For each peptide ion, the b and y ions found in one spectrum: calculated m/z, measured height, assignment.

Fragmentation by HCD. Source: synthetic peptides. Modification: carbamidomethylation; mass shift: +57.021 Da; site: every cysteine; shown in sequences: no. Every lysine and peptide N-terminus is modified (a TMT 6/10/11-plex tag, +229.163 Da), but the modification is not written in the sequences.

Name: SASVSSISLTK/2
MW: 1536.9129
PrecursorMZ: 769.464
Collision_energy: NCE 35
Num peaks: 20
317.202 68 b1
376.276 95 y1
388.239 61 b2
475.271 100 b3
477.323 80 y2
574.340 60 b4
590.407 35 y3
661.372 47 b5
677.440 82 y4
748.404 61 b6
790.524 21 y5
861.488 31 b7
877.556 23 y6
948.520 31 b8
964.588 45 y7
1061.604 9 b9
1063.656 10 y8
1150.688 13 y9
1162.652 10 b10
1221.725 10 y10

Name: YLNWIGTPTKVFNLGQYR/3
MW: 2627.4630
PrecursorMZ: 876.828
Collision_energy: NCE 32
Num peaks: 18
175.119 33 y1
393.234 50 b1
506.318 33 b2
620.361 50 b3
776.446 100 y11^2+
806.440 50 b4
816.979 33 b10^2+
855.480 100 y13^2+
866.514 33 b11^2+
897.458 17 y7
912.022 33 y14^2+
919.524 33 b5
976.545 17 b6
997.069 17 b13^2+
1005.062 17 y15^2+
1062.084 33 y16^2+
1077.593 17 b7
1118.626 33 y17^2+

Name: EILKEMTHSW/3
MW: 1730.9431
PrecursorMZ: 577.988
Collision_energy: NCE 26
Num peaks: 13
205.097 11 y1
292.129 32 y2
359.213 2 b1
429.188 9 y3
471.823 4 b4^2+
472.297 2 b2
530.236 3 y4
536.344 14 b5^2+
601.865 23 b6^2+
652.388 100 b7^2+
661.276 2 y5
720.918 66 b8^2+
764.434 11 b9^2+